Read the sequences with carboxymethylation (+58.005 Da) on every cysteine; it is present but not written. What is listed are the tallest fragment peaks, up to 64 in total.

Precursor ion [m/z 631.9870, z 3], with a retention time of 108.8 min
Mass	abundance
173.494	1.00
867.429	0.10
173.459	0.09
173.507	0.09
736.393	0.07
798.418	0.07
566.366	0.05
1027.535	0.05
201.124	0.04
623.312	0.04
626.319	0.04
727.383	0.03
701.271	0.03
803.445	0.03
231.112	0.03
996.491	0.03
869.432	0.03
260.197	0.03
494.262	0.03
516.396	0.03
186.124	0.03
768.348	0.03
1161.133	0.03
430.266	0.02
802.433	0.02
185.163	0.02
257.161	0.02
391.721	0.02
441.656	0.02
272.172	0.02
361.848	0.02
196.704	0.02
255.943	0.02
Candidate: AGKPVICATQMLESM[Oxidation]IK
Chance of being right: 99%
Lower-ranked matches: none
PTMs: oxidation on M15 | Calculated monoisotopic mass: 1892.9410 Da | Share of listed intensity explained: 25% | Bonds covered: 9 of 16 | Precursor neutral mass: 1892.939 Da | Order taken from the database: A1-K3, P4-I6, T9-Q10, S14-M15, I16-K17
Interpreted peaks:
b3: 257.161
y2: 260.197
y4-CH4SO: 430.266
y4: 494.262
b6: 566.366
y5: 623.312
parent-NH3^3+: 626.319
b7: 727.383
y6: 736.393
b8: 798.418
y7: 867.429
b10: 1027.535

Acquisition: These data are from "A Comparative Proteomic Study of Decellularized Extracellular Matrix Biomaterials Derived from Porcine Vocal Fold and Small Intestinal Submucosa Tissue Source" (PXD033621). The analysed material came from Sus scrofa. Peptides were generated by digestion with trypsin. MS used: Orbitrap Fusion.